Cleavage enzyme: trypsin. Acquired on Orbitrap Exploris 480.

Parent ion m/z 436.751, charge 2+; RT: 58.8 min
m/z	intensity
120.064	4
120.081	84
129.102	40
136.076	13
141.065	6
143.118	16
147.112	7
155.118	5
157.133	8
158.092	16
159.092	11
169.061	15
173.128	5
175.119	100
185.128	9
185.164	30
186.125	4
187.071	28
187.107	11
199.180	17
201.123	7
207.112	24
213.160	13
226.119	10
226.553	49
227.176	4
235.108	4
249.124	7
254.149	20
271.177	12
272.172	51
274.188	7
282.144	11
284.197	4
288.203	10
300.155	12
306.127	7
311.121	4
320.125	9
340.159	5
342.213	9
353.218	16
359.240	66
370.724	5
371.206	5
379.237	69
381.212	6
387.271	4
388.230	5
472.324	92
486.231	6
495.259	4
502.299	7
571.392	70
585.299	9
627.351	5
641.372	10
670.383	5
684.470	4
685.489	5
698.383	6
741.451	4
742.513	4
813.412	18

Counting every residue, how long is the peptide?
It contains 7 residues.

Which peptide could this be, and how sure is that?
1. DVRDVIR [95%]

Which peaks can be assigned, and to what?
175.119 (y1), 288.203 (y2), 387.271 (y3), 502.299 (y4), 379.237 (y6 2+), 371.206 (b3), 486.231 (b4), 585.299 (b5), 698.383 (b6), 158.092 (y1-NH3), 271.177 (y2-NH3), 641.372 (y5-NH3), 370.724 (y6-NH3 2+), 235.108 (b4-NH3 2+), 187.107 (a2)